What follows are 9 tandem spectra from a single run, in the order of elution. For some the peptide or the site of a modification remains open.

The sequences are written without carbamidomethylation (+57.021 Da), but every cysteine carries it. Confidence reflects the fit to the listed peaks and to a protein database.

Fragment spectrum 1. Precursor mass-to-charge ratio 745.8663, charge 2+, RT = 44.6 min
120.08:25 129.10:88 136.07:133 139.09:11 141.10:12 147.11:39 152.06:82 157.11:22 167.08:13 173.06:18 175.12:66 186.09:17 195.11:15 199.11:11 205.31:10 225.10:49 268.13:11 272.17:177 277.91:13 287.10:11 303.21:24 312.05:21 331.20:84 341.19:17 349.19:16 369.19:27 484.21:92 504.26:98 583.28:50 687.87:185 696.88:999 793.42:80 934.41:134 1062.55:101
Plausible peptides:
1) RPDDVPLSLS(ph)PSK [0.70]
2) RPDDVPLS(ph)LSPSK [0.30]
The fragments leave the site open.
Source protein: Leucine-rich repeat and WD repeat-containing protein 1 (LRWD1, Q9UFC0)
Matched peaks for the first candidate: 696.88 p-H3PO4++ | 1062.55 b10-H3PO4 | 504.26 y9++ | 484.21 b4 | 129.10 y1-H2O | 331.20 y3 | 793.42 b7 | 583.28 b5 | 147.11 y1 | 369.19 b3 | 341.19 a3

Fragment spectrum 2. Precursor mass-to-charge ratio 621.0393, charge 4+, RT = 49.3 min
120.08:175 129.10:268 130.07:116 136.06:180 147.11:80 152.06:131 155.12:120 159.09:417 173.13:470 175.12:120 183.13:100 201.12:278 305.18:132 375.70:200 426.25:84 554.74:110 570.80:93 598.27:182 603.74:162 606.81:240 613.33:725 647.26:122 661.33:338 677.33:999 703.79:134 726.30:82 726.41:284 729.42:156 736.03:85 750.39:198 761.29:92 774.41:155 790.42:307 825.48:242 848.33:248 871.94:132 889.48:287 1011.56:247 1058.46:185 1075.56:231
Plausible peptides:
1) LSSESHHGGS(ph)PIHWVLPAGM(ox)SAK [0.80]
2) anything else [0.20]
Matched peaks: 677.33 y7 | 613.33 y7-CH4SO | 173.13 a2 | 159.09 imm. W | 790.42 y8 | 889.48 y9 | 726.41 y8-CH4SO | 201.12 b2 | 129.10 y1-H2O | 1011.56 y10-CH4SO | 825.48 y9-CH4SO | 606.81 y11++ | 1075.56 y10 | 1058.46 b11-H3PO4 | 703.79 b13++ | 305.18 y3 | 871.94 y17-H3PO4++ | 147.11 y1

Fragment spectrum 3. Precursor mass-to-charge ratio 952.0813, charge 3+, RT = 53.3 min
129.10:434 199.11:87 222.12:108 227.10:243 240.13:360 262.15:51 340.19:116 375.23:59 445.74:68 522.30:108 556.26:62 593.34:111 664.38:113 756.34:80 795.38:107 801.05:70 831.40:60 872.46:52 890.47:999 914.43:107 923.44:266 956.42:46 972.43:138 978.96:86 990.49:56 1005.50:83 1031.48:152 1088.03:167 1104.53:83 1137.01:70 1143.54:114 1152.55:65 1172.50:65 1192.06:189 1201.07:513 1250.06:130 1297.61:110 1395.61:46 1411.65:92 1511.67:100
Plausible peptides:
1) EKPELSEPSHLNGPS(ph)S(ph)DPEAAFLSR [0.50]
2) EKPELSEPS(ph)HLNGPSS(ph)DPEAAFLSR [0.35]
3) EKPELSEPS(ph)HLNGPS(ph)SDPEAAFLSR [0.10]
The fragments leave the site open.
Source protein: Serine/threonine-protein kinase WNK1 (WNK1, Q9H4A3)
Matched peaks for the first candidate: 890.47 y8 | 240.13 b2-H2O | 227.10 int(PE) | 972.43 y18-H3PO4++ | 1250.06 y23-H3PO4++ | 340.19 int(PEL) | 664.38 y6 | 593.34 y5 | 522.30 y4 | 795.38 b7-H2O | 199.11 int(PE-CO) | 1005.50 y9 | 1137.01 y21-H3PO4++ | 445.74 y8++ | 1172.50 y10 | 556.26 int(PELSE) | 375.23 y3 | 872.46 y8-H2O | 262.15 y2

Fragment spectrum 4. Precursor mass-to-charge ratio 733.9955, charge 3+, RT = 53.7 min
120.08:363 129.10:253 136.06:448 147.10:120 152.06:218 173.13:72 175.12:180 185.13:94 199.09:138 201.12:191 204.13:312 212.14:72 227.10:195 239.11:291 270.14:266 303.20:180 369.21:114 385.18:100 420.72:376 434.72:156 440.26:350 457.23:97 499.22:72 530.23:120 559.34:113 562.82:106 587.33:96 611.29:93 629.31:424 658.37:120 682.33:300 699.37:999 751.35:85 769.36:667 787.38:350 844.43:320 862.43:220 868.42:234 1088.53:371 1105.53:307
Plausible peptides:
1) HTFSGVAS(ph)VESSSGEAFHVGK [0.80]
2) HTFSGVASVESSS(ph)GEAFHVGK [0.10]
The fragments leave the site open.
Source protein: Alpha-2-HS-glycoprotein (AHSG, P12763)
Matched peaks for the first candidate: 769.36 b8-H3PO4 | 629.31 b6 | 120.08 imm. F | 440.26 y4 | 844.43 y8 | 204.13 y2 | 1105.53 y11 | 682.33 b7-H2O | 239.11 b2 | 129.10 y1-H2O | 868.42 b9-H3PO4 | 303.20 y3 | 434.72 b9-H3PO4++ | 658.37 y6 | 530.23 b5 | 385.18 b8-H3PO4++ | 457.23 y9-H2O++ | 587.33 y5 | 611.29 b6-H2O

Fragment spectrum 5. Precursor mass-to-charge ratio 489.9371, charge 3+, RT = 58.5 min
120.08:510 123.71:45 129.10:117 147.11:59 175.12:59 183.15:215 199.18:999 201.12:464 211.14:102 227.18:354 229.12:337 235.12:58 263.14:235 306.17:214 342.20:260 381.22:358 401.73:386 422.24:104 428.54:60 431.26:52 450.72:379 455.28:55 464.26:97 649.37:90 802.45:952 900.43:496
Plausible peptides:
1) LLLDIPLQT(ph)PHK [0.98]
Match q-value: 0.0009 | Stretches of unproven order: L3-D4, P6-T9, P10-H11
Matched peaks: 199.18 a2 | 802.45 y7-H3PO4 | 900.43 y7 | 201.12 int(LD-CO) | 401.73 y7-H3PO4++ | 450.72 y7++ | 381.22 y3 | 227.18 b2 | 229.12 int(LD) | 342.20 int(LLD) | 183.15 int(IP-CO) | 129.10 y1-H2O | 211.14 int(IP) | 464.26 y4-H3PO4 | 147.11 y1 | 235.12 int(PH) | 455.28 b4

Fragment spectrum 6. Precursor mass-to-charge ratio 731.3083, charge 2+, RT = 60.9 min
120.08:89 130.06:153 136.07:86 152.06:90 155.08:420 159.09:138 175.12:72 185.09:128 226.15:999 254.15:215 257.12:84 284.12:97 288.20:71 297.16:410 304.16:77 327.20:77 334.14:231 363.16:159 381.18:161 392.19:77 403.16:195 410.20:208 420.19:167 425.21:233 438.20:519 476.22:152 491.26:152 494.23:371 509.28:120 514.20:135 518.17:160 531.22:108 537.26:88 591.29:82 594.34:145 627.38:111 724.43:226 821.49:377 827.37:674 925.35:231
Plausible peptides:
1) (pyro)-QATPGVPAQQS(ph)PSM [0.99]
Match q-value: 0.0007 | Source protein: Lysine-specific histone demethylase 1A (KDM1A, O60341) | Stretches of unproven order: Q1-T3, P7-S11, P12-M14
Matched peaks: 827.37 y8-H3PO4 | 438.20 b5 | 155.08 a2 | 297.16 int(PAQ) | 425.21 int(PAQQ) | 925.35 y8 | 334.14 y3 | 254.15 int(PGV) | 410.20 a5 | 403.16 y4-H3PO4 | 420.19 b5-H2O | 381.18 b4 | 363.16 b4-H2O | 531.22 y5-H3PO4 | 284.12 b3 | 537.26 b6

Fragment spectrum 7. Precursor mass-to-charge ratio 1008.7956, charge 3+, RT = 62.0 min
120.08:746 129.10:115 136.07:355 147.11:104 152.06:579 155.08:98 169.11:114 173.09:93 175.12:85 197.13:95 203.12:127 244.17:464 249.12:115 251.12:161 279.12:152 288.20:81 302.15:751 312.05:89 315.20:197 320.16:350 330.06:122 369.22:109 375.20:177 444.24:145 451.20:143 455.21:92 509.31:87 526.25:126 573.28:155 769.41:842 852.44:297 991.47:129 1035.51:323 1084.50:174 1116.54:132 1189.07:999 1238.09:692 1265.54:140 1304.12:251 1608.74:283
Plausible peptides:
1) ATFMVGSYGPRPEEYEFLT(ph)PVEEAPK [0.90]
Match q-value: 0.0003 | Source protein: Rho GDP-dissociation inhibitor 2 (ARHGDIB, P52566) | Stretches of unproven order: A1-F3, V5-Y8, G9-T19, P20-V21
Matched peaks: 1189.07 y21-H3PO4++ | 769.41 y7 | 302.15 b3-H2O | 120.08 imm. F | 244.17 y2 | 320.16 b3 | 1035.51 y18-H3PO4++ | 852.44 y8-H3PO4 | 1304.12 y23-H3PO4++ | 315.20 y3 | 1084.50 y18++ | 251.12 int(FM-CO) | 573.28 y5 | 279.12 int(FM) | 444.24 y4 | 451.20 b4 | 526.25 int(PVEEA) | 249.12 int(TF) | 129.10 y1-H2O | 147.11 y1 | 155.08 b2-H2O | 197.13 int(PV) | 455.21 int(PVEE)

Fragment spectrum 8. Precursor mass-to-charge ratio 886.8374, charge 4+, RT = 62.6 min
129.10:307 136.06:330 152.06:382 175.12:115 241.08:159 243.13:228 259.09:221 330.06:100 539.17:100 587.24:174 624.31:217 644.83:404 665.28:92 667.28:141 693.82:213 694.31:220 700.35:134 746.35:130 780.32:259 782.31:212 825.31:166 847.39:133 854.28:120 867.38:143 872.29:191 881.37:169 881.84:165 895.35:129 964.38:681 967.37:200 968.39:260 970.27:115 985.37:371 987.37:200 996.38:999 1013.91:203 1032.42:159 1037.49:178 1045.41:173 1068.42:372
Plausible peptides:
1) EDNS(ph)EGEEILEEVGGDLEEEDDHHM(ox)EFCR [0.90]
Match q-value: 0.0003 | Source protein: Chromodomain-helicase-DNA-binding protein 4 (CHD4, Q14839) | Stretches of unproven order: E1-E8, I9-V13, G14-D16, E18-D22, H24-C28
Matched peaks: 996.38 y16++ | 964.38 y16-CH4SO++ | 985.37 b9-H3PO4 | 987.37 y16-H2O++ | 872.29 b8-H3PO4 | 825.31 y12++ | 881.84 y13++ | 1032.42 y7 | 895.35 y6 | 175.12 y1 | 970.27 b8

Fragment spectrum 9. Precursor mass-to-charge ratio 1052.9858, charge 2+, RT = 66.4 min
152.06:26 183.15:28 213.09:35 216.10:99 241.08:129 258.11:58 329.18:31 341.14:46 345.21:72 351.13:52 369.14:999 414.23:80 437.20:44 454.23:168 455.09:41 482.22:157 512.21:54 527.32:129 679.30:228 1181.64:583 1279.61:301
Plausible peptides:
1) (pyro)-QEQINTEPLEDTVLS(ph)PTK [0.90]
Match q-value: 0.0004 | Source protein: DNA-directed RNA polymerase I subunit RPA34 (POLR1G, O15446) | Stretches of unproven order: Q1-E2, N5-E7, P8-L14, P16-K18
Matched peaks: 369.14 b3 | 1181.64 y11-H3PO4 | 1279.61 y11 | 679.30 b6-H2O | 454.23 a4 | 482.22 b4 | 527.32 y5-H3PO4 | 241.08 b2 | 216.10 int(NT) | 414.23 y4-H3PO4 | 345.21 y3 | 258.11 int(EQ) | 512.21 y4 | 351.13 b3-H2O | 341.14 a3 | 213.09 a2 | 329.18 int(INT)

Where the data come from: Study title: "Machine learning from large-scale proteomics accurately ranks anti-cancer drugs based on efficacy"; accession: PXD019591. Source organism: Homo sapiens. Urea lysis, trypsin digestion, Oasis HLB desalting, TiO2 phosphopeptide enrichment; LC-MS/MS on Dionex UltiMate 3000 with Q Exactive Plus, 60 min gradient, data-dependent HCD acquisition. Digestion enzyme: trypsin. Spectra were acquired on Q Exactive Plus.